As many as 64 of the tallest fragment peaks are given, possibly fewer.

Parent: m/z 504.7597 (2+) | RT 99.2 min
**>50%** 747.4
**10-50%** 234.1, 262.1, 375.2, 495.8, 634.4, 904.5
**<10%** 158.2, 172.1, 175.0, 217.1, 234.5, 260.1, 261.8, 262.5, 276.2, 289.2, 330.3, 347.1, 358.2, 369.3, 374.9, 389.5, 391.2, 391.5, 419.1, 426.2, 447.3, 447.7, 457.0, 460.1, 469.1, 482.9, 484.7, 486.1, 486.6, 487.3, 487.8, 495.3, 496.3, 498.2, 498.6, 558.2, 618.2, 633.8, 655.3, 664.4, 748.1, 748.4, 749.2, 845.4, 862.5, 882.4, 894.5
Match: NFIQDMLK, very high
Calculated monoisotopic mass: 1007.5110 Da | Mass error: -6.1 ppm | Bonds covered: 6 of 7 | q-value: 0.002 | Protein: Uncharacterized protein (AB1Y20_001093, A0AB34JCY3) | Position in protein: 1045-1052 | Observed mass: 1007.505 Da | Residues the ladder does not order: Q4-D5
Annotation: a(2) (234.1); y(2) (260.1); b(2) (262.1); a(3) (347.1); b(3) (375.2); y(3) (391.2); y(7)^2 (447.7); p-18^2 (495.8); b(5) (618.2); y(5) (634.4); y(6) (747.4); b(7) (862.5)

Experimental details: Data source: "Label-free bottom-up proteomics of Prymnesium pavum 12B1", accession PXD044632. Source organism: Prymnesium parvum. Sample conditions: strain: 12B1; material: lyophilized cell pellet; extract: tryptic peptides (urea/SDS lysate). Proteolysis was carried out with trypsin. Which instrument and fragmentation? Orbitrap Fusion and CID. Low-resolution MS/MS; allow 0.5 m/z on fragment masses.